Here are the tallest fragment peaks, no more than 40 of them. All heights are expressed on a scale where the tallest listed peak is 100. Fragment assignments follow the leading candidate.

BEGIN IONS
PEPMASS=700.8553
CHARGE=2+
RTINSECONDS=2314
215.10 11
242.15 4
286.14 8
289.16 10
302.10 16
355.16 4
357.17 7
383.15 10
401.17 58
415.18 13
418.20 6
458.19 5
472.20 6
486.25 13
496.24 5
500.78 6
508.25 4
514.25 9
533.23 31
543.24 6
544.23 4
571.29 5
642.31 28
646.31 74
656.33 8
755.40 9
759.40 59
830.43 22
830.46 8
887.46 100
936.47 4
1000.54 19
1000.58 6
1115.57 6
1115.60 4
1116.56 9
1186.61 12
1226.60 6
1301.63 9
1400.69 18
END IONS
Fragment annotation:
- 215.10: b2
- 242.15: int LGA
- 286.14: b3
- 289.16: y2
- 302.10: int DAD
- 383.15: b4-H2O
- 401.17: b4
- 415.18: int DADL
- 418.20: y3
- 472.20: int LDEN
- 486.25: a5
- 496.24: b5-H2O
- 500.78: y9(2+)
- 514.25: b5
- 533.23: y4
- 642.31: b7
- 646.31: y5
- 755.40: b8
- 759.40: y6
- 830.43: y7
- 887.46: y8
- 1000.54: y9
- 1115.57: y10
- 1116.56: y10+i
- 1186.61: y11
- 1226.60: b12
- 1301.63: y12
- 1400.69: precursor
What it could be:
  VDADLGAILDENR | 0.99
Modifications: none; Monoisotopic mass: 1399.6943 Da; Precursor mass error: +1.2 ppm; Intensity explained: 90%; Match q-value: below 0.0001; From protein: Nucleoside 2-deoxyribosyltransferase (CCNA_02201, A0A0H3CBF8); Taxon: Caulobacter vibrioides; Observed mass: 1399.696 Da; Order not fixed by the main ion series: none

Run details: The biological material was derived from Caulobacter vibrioides NA1000. Conditions of this sample: strain: NA1000; material: whole cells. The protein sample was treated with trypsin for digestion. Mass spectrometer: timsTOF Pro.